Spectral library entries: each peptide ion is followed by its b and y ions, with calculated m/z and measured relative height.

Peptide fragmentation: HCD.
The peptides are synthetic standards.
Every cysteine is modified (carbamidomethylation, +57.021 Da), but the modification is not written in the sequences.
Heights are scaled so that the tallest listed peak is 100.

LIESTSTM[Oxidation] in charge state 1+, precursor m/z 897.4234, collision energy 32
166.053 75 y1
227.175 70 b2
267.101 100 y2
354.133 39 y3
356.218 44 b3
443.250 17 b4
455.181 20 y4
542.213 15 y5
544.298 3 b5
671.255 7 y6

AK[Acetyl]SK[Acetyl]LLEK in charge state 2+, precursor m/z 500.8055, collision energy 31
147.113 10 y1
242.150 31 b2
276.155 9 y2
329.182 4 b3
389.239 12 y3
465.287 20 y7^2
499.287 2 b4
502.324 11 y4
612.372 3 b5
672.429 11 y5
725.456 1 b6
759.461 100 y6
929.567 4 y7

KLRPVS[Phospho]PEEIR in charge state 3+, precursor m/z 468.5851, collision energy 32
175.119 46 y1
288.203 92 y2
297.708 3 b5^2
322.174 31 y5^2
398.287 9 b3
417.246 44 y3
503.734 6 y8^2
546.288 54 y4
581.784 16 y9^2
638.326 40 y10^2
643.341 100 y5
1006.461 6 y8

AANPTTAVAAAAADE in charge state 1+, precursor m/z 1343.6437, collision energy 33
143.081 15 b2
148.060 4 y1
257.124 42 b3
263.087 15 y2
354.177 15 b4
476.199 11 y5
547.236 6 y6
556.273 42 b6
618.273 6 y7
627.310 89 b7
726.378 100 b8
797.415 55 b9
868.452 41 b10
939.489 21 b11
1010.527 10 b12

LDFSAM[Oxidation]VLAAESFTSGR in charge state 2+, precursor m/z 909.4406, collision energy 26
175.119 5 y1
229.118 9 b2
232.140 4 y2
319.172 10 y3
376.187 6 b3
420.220 12 y4
463.219 6 b4
534.256 10 b5
567.289 10 y5
642.816 2 y12^2
654.321 30 y6
678.335 3 y13^2
681.291 18 b6
780.360 32 b7
783.363 38 y7
795.385 12 y15^2
854.400 75 y8
893.444 19 b8
925.437 100 y9
964.481 15 b9
1035.518 8 b10
1038.521 94 y10
1137.590 35 y11
1164.561 5 b11
1284.625 28 y12
1355.662 12 y13
1442.694 7 y14

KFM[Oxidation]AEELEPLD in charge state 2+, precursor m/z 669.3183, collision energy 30
134.045 6 y1
247.129 13 y2
344.182 100 y3
376.668 3 b6^2
423.206 4 b3
433.210 2 b7^2
473.224 2 y4
497.731 4 b8^2
546.258 6 b9^2
623.286 7 b5
752.328 14 b6
865.412 17 b7
994.455 84 b8

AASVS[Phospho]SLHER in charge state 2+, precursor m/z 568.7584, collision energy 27
143.081 41 b2
175.119 42 y1
230.114 63 b3
304.162 31 y2
329.182 17 b4
404.671 15 y6^2
441.220 27 y3
454.205 27 y7^2
497.721 100 y8^2
533.240 37 y9^2
554.305 10 y4
808.335 69 y6
907.403 22 y7
962.398 13 b9
994.435 32 y8

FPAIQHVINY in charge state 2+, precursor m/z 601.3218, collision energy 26
182.081 19 y1
245.128 22 b2
296.124 86 y2
316.166 16 b3
347.687 11 b6^2
397.221 31 b7^2
409.208 15 y3
429.250 7 b4
453.763 29 b8^2
479.261 2 y8^2
508.277 3 y4
510.785 100 b9^2
527.788 80 y9^2
557.308 7 b5
645.336 10 y5
694.367 25 b6
773.394 8 y6
793.436 52 b7
886.478 10 y7
906.520 81 b8
957.515 35 y8
1020.562 11 b9
1054.568 11 y9

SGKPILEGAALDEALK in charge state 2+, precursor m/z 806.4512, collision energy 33
145.061 3 b2
147.113 30 y1
260.197 23 y2
273.156 46 b3
331.234 23 y3
370.208 24 b4
427.243 3 b9^2
460.277 33 y4
462.761 3 b10^2
483.293 33 b5
565.309 1 y11^2
575.304 21 y5
576.817 3 b12^2
596.377 24 b6
670.377 32 y13^2
688.388 17 y6
725.419 17 b7
734.424 15 y14^2
759.425 23 y7
762.935 2 y15^2
782.441 3 b8
830.462 12 y8
853.478 6 b9
887.483 66 y9
924.515 7 b10
1016.526 55 y10
1037.599 3 b11
1129.610 63 y11
1152.626 5 b12
1242.694 15 y12
1281.668 3 b13
1339.747 100 y13
1352.706 5 b14
1465.790 2 b15

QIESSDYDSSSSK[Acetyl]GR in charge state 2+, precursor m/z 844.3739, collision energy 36
175.119 13 y1
232.140 15 y2
242.150 19 b2
371.193 7 b3
402.246 8 y3
489.278 13 y4
576.310 19 y5
663.342 27 y6
750.374 100 y7
865.401 49 y8
1028.464 65 y9
1143.491 33 y10
1230.523 30 y11
1317.555 50 y12
1446.598 45 y13

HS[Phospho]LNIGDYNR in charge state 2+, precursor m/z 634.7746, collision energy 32
175.119 26 y1
289.162 6 y2
305.065 50 b2
418.149 4 b3
452.225 100 y3
532.192 18 b4
567.252 11 y4
624.274 97 y5
645.276 12 b5
737.358 48 y6
817.324 13 b7
851.401 80 y7
964.485 85 y8
980.387 2 b8
1131.483 23 y9

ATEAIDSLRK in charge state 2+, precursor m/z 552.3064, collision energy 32
147.113 7 y1
173.092 81 b2
302.135 36 b3
303.214 5 y2
309.682 2 y5^2
366.224 6 y6^2
373.172 40 b4
401.743 19 y7^2
416.298 4 y3
466.264 37 y8^2
479.254 1 b9^2
486.256 4 b5
503.330 38 y4
516.788 36 y9^2
618.357 100 y5
731.441 71 y6
802.478 75 y7
931.521 53 y8
957.500 2 b9
1032.568 3 y9